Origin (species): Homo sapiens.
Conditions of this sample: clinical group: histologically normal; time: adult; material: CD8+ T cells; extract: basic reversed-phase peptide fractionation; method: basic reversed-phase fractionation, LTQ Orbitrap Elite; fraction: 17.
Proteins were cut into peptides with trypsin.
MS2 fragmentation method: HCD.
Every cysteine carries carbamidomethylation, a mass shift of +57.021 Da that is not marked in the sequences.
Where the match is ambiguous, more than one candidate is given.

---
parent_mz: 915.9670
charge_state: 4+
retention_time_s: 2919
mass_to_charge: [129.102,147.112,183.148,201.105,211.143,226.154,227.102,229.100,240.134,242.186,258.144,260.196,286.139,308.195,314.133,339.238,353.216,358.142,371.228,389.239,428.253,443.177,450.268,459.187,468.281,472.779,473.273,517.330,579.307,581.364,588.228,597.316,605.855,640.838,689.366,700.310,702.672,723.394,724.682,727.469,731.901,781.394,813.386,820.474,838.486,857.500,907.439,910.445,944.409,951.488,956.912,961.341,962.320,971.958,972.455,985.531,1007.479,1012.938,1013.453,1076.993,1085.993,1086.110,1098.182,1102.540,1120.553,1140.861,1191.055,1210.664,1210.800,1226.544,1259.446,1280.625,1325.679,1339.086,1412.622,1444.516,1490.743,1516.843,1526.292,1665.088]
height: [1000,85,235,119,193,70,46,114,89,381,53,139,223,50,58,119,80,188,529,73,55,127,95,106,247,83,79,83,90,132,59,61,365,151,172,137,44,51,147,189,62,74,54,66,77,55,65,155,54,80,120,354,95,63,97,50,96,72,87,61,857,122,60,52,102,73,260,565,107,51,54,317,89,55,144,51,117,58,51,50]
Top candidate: IKEPIKEPSEEPLPMETEEEDPKEEPIKEIK (90%)
Modifications: none | Molecular formula: C161H262N36O58S | Calculated mass: 3659.8379 Da | Intensity explained: 39% | From protein: Transcription elongation regulator 1 (TCERG1, O14776) | Organism: Homo sapiens | Precursor neutral mass: 3659.839 Da | Order not fixed by the main ion series: I1-K2, K6-E11, L13-D21, P22-E25, P26-I27
Fragment annotation: [(147.112, "y(1)"), (260.196, "y(2)"), (389.239, "y(3)"), (517.330, "y(4)"), (727.469, "y(6)"), (605.855, "y(10)²⁺"), (242.186, "b(2)"), (371.228, "b(3)"), (468.281, "b(4)"), (581.364, "b(5)"), (640.838, "b(11)²⁺"), (689.366, "b(12)²⁺"), (129.102, "y(1)-H2O"), (353.216, "b(3)-H2O"), (450.268, "b(4)-H2O"), (308.195, "int. PLP"), (314.133, "int. EPS"), (339.238, "int. PIK"), (358.142, "int. PME"), (443.177, "int. EPSE"), (459.187, "int. PMET"), (588.228, "int. PMETE")]